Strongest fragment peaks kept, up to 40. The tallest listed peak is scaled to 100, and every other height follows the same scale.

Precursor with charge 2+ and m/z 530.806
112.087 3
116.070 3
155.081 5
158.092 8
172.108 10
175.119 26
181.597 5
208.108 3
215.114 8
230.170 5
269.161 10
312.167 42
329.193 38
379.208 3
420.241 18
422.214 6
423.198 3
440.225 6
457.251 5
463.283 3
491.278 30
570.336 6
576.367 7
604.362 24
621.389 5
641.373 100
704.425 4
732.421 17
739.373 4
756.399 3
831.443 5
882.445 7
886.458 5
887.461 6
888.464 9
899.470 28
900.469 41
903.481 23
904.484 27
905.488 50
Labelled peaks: 175.119 y1 +R | 329.193 y3 +PG | 457.251 y4 +Q | 570.336 y5 +L | 641.373 y6 +A | 420.241 b1 +(tmtpro)-D | 491.278 b2 +A | 604.362 b3 +L | 732.421 b4 +Q | 158.092 y1-NH3 | 215.114 y2-NH3 | 312.167 y3-NH3 | 440.225 y4-NH3 | 463.283 a2 | 576.367 a3 | 704.425 a4 | 155.081 int PG | 112.087 imm(R-NH3)
Peptide candidates:
1. (tmtpro)-DALQPGR	0.99
Theoretical neutral mass: 1059.5997 Da
Bond coverage: 5 of 6
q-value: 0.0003
Order taken from the database: P5-G6

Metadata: The analysed material came from Mus musculus. Proteolysis: trypsin. Acquisition details: instrument Orbitrap Eclipse, fragmentation HCD.